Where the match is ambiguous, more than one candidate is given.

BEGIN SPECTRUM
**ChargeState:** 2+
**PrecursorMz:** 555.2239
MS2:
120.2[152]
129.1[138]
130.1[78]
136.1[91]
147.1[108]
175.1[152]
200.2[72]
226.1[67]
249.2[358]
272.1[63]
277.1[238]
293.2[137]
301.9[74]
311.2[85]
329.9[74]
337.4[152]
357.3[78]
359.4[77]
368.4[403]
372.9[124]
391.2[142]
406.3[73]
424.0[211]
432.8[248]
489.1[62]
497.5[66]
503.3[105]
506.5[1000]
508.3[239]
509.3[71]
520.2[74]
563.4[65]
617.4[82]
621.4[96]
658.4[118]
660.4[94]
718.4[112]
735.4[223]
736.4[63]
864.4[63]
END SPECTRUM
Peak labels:
147.1: y1 +K
129.1: y1-H2O
520.2: y4-H2O
368.4: b6-H3PO4^2+
311.2: b5-H3PO4^2+ or y5-H3PO4^2+
391.2: y3 or b3
621.4: y5-H3PO4 or b5-H3PO4
506.5: parent-H3PO4^2+
120.2: immonium F
Best hit: KMMT(ph)FDEK (98%)
Monoisotopic mass: 1108.4334 Da | Bond coverage: 1 of 7

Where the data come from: The material is from Mus musculus. The measurements were made on Orbitrap Fusion Lumos. Fragment m/z values are accurate only to about 0.5.